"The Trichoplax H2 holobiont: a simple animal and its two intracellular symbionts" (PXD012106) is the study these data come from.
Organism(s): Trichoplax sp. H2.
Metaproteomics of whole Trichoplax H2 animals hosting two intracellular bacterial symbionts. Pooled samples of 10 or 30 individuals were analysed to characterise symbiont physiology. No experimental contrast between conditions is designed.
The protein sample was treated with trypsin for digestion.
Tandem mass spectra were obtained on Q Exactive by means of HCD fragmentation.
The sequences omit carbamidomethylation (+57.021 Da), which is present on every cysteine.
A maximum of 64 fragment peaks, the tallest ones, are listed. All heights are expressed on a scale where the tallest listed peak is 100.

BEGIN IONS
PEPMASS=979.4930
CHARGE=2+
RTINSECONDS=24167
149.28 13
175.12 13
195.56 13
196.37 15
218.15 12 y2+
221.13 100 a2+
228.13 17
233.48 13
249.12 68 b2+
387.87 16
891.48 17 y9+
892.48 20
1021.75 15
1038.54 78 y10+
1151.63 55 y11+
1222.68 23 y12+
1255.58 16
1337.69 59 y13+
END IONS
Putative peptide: TFADSVDALFAETSALTAK (highly likely)
Modified residues: none | Monoisotopic mass: 1956.9680 Da | Intensity explained: 73% | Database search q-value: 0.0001 | Source protein: Uncharacterized protein (TRIADDRAFT_50216, B3RVN8) | Position in protein: 135-153 | Residues the ladder does not order: T1-F2, A3-V6, A11-T17, A18-K19